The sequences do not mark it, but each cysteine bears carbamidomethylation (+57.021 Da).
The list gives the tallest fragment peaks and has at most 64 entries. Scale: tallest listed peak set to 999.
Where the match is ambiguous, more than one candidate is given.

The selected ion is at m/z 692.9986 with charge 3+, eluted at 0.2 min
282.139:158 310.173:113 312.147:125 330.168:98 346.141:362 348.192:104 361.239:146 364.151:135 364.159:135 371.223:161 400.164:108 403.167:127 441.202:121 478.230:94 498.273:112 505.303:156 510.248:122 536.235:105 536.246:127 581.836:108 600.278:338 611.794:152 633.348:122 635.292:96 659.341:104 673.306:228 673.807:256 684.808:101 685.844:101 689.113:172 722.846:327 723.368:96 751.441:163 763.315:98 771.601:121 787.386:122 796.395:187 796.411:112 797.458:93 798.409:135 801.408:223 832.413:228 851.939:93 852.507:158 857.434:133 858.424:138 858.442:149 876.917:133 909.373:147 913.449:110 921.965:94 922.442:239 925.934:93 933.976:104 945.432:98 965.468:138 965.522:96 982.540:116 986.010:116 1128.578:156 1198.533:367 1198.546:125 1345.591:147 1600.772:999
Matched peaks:
310.173 y2+ +YK
659.341 y5+ +YSV
330.168 y5++
796.395 y6+ +H
1198.533 y10+
1345.591 y11+ +F
673.306 y11++
722.846 y12++ +V
1600.772 y14+ +GV
857.434 y15++ +I
921.965 y16++ +E
965.468 y17++ +S
364.151 b3+ +FSE
913.449 y16-NH3++
346.141 b3-H2O+
673.807 y11++ isotope
Best candidate: FSEIGVVFSEDAHYSVYK
Match probability: 0.99
Modifications: none; Calculated mass: 2075.9840 Da; Error: -4.8 ppm; Matched intensity: 37%; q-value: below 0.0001; Neutral mass: 2075.974 Da; Order not fixed by the main ion series: G5-V6, S9-A12, Y14-V16, Y17-K18

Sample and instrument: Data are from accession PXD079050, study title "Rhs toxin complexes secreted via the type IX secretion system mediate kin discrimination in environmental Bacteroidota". Species sampled: Chryseobacterium nematophagum. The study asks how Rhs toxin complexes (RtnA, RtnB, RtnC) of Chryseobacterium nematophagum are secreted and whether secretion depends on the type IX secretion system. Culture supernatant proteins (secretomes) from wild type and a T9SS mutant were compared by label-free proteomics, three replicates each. The digesting enzyme was trypsin. Source instrument: timsTOF HT.